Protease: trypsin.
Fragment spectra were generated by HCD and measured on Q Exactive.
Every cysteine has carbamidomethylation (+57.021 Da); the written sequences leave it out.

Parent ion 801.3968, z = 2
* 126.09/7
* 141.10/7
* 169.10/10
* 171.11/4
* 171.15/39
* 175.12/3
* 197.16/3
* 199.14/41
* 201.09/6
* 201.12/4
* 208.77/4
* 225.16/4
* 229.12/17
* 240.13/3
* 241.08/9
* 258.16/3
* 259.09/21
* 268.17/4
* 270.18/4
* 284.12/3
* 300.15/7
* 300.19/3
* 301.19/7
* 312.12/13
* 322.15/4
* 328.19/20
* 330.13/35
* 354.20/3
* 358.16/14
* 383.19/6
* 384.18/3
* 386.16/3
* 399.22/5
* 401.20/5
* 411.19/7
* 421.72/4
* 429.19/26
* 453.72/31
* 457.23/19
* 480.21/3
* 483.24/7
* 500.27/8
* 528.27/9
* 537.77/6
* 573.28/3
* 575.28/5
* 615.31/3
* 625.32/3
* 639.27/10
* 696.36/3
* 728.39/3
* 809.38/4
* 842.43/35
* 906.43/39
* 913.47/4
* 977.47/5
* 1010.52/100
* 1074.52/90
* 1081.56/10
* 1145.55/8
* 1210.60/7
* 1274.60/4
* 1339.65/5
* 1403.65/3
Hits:
#1 VVEEAPAPGITSEM[+15.9949]R, probability 99%
Mods: oxidation on M14
Matched intensity: 85%
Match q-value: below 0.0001
Order not fixed by the main ion series: G9-I10, T11-E13
Fragment annotation: {"141.10": "int. AP-CO", "169.10": "int. AP", "171.11": "int. GI", "171.15": "a(2)", "175.12": "y(1)", "199.14": "b(2)", "201.09": "int. EA", "201.12": "int. VE-CO", "229.12": "int. VE", "240.13": "int. APA", "241.08": "int. EE-H2O", "258.16": "y(2)-CH4SO", "259.09": "int. EE", "268.17": "int. PGI", "300.19": "a(3)", "312.12": "int. EEA-H2O", "322.15": "y(2)", "328.19": "b(3)", "330.13": "int. EEA", "358.16": "int. VEE", "421.72": "y(8)-CH4SO++", "453.72": "y(8)++", "457.23": "b(4)", "500.27": "a(5)", "528.27": "b(5)", "537.77": "y(10)++", "573.28": "y(11)++", "575.28": "y(5)-CH4SO", "625.32": "b(6)", "639.27": "y(5)", "696.36": "b(7)", "809.38": "y(7)", "842.43": "y(8)-CH4SO", "906.43": "y(8)", "977.47": "y(9)", "1010.52": "y(10)-CH4SO", "1074.52": "y(10)", "1081.56": "y(11)-CH4SO", "1145.55": "y(11)", "1210.60": "y(12)-CH4SO", "1274.60": "y(12)", "1339.65": "y(13)-CH4SO", "1403.65": "y(13)"}